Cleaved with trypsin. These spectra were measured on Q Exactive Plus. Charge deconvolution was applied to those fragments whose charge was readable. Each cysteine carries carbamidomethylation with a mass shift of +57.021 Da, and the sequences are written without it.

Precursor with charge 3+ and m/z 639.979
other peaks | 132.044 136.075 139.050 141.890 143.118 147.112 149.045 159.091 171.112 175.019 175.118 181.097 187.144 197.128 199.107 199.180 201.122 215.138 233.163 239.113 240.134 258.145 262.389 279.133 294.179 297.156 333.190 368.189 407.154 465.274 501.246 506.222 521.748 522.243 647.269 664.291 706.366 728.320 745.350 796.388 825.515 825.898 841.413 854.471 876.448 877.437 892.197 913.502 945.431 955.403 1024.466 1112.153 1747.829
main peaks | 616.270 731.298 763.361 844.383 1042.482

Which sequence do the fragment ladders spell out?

For the precursor at m/z 639.979 in charge state 3+, the neutral mass is 1916.915 Da.

Reading the y ions from the C-terminus, with water plus a proton (19.018) as the start:
y1 175.118: +156.100 = R
y3 501.246: +326.128 = possibly Y + Y
y4 616.270: +115.024 = D
y5 731.298: +115.028 = possibly D
y6 844.383: +113.085 = L/I
y7 945.431: +101.048 = T
y8 1042.482: +97.051 = P
Gap between the last y ion and the whole peptide (MH+): 875.44 = a gap, not read here

The b ions, taken from the N-terminus, build up from a proton (1.007):
b2 258.145: +257.138 = a gap that could be E + K, or R + T
b? 664.291: +406.146 = a gap, not read here
b? 763.361: +99.070 = V
b? 876.448: +113.087 = L/I

Partial sequence: <257.138><406.146>VLPTL<115.028>D<326.128>R. Read L as L or I.

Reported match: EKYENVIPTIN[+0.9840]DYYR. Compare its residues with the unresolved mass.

EK accounts for the 257.138 gap (calc. 257.138).
YEN accounts for the 406.146 gap (calc. 406.149).
N[+0.9840] accounts for the 115.028 gap (calc. 115.027).
YY accounts for the 326.128 gap (calc. 326.127).
The whole peptide comes to 1916.916 Da, against 1916.915 measured.

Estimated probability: 99%
Fragment matches: {"y8": 1042.482, "y5": 731.298, "y4": 616.270, "b6": 763.361, "y6": 844.383, "b6-H2O": 745.350, "y3": 501.246, "y8(2+)": 521.748, "y8-H2O": 1024.466, "PT-CO internal": 171.112, "y7": 945.431, "imm(Y)": 136.075, "PT internal": 199.107, "b7": 876.448, "y1": 175.118, "PT-H2O internal": 181.097, "YENV internal": 506.222, "TI internal": 215.138, "b2-H2O": 240.134, "b5": 664.291, "TI-CO internal": 187.144, "YEN internal": 407.154, "b5-NH3": 647.269, "TI-H2O internal": 197.128, "b2": 258.145}